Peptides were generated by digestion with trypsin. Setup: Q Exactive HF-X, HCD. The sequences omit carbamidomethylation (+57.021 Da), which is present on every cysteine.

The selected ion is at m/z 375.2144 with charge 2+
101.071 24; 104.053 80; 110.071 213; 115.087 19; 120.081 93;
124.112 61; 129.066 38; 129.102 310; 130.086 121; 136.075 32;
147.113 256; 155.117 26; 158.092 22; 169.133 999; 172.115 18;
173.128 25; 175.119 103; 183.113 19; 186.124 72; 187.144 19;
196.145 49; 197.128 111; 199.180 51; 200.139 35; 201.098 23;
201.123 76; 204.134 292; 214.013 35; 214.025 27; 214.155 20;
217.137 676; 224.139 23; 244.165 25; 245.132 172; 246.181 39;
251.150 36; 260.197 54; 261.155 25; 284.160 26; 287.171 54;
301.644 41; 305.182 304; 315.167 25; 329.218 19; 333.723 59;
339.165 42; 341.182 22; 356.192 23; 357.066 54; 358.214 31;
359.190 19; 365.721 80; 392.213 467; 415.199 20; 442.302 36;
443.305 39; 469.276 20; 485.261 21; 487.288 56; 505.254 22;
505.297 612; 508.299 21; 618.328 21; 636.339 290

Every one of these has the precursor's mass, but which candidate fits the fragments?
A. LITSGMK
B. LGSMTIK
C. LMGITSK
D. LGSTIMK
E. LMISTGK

The answer is E, LMISTGK.

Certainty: 99%
Assigned peaks:
104.053 immonium M
129.102 y1-H2O
130.086 y1-NH3
147.113 y1
173.128 IS-CO internal
183.113 IS-H2O internal
186.124 y2-H2O
201.123 IS internal
204.134 y2
217.137 a2
245.132 b2
287.171 y3-H2O
305.182 y3
358.214 b3
359.190 ISTG internal
392.213 y4
487.288 y5-H2O
505.297 y5
618.328 y6-H2O
636.339 y6